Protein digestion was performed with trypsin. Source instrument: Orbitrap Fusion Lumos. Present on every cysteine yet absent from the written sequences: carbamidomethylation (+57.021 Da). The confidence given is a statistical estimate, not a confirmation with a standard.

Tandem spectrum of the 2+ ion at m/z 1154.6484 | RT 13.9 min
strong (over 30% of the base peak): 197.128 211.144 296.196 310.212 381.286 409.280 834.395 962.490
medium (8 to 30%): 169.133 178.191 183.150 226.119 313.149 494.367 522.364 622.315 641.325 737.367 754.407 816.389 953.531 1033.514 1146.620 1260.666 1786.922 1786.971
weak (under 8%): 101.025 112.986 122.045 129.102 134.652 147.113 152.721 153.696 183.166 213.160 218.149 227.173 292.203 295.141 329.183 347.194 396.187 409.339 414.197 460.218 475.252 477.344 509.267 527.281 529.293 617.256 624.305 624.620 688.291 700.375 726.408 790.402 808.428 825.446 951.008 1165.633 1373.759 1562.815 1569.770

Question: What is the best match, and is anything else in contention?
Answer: LPVVLPQSTLNLAKPDFGAEAK (confidence 0.99)

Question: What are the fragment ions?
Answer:
ion	m/z
y1	147.113
y2	218.149
y3	347.194
y5	475.252
y6	622.315
y8	834.395
y9	962.490
y10	1033.514
y11	1146.620
y12	1260.666
y13	1373.759
y17	1786.922
b2	211.144
b3	310.212
b4	409.280
b5	522.364
y1-H2O	129.102
y3-H2O	329.183
y8-H2O	816.389
b3-H2O	292.203
a2	183.150
a4	381.286
a5	494.367
int PV-CO	169.133
int PV	197.128
int VL	213.160
int PQ	226.119
int PQS-H2O	295.141
int PVV	296.196
int PQS	313.149
int PQST	414.197
int PQSTL	527.281
int PDFGAE	617.256
int PQSTLN	641.325

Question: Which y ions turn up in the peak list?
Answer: y1, y2, y3, y5, y6, y8, y9, y10, y11, y12, y13 and y17.

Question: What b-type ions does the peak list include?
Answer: b2, b3, b4 and b5.

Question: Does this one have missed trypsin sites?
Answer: Zero.